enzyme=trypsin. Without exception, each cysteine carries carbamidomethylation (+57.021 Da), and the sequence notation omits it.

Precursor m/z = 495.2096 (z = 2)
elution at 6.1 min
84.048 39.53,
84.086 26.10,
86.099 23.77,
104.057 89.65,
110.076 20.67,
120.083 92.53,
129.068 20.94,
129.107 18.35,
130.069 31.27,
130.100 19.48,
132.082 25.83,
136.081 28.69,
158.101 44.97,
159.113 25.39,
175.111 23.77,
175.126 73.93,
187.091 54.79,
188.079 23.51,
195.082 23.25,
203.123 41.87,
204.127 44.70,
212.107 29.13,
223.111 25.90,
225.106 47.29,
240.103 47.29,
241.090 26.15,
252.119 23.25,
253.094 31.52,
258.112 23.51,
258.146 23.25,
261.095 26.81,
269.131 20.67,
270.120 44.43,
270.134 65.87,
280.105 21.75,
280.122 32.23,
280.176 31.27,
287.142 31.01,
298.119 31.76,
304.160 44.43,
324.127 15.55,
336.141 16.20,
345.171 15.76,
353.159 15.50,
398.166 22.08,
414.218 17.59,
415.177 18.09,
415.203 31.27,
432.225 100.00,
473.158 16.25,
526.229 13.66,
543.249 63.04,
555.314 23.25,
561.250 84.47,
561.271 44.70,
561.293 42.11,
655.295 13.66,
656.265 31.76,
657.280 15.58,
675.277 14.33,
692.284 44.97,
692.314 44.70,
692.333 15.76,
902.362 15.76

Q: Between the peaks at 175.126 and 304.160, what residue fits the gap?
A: The gap is 129.034, which matches glutamate (E), residue mass 129.043.

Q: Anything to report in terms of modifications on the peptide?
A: Reportable modification: yes; cyclisation to pyroglutamate on the N-terminus.

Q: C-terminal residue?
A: R (arginine).

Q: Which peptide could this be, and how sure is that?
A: [Gln->pyro-Glu]-QWMEQER
Certainty: 99%

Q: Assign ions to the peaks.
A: 432.225: y3; 104.057: immonium M; 175.126: y1; 543.249: y4-H2O; 561.271: y4; 692.314: y5; 270.120: a2; 304.160: y2; 84.048: a1; 298.119: b2; 415.203: y3-NH3; 287.142: y2-NH3; 280.105: b2-H2O; 414.218: y3-H2O; 675.277: y5-NH3

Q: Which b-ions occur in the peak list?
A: b2.

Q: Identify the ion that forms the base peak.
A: What appears at m/z 432.225 is y3, namely the last 3 residues (QER), charge 1+.

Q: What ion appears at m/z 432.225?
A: That peak, m/z 432.225, is y3: the last 3 residues (QER), charge 1+.

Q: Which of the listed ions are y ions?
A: y1, y2, y3, y4 and y5.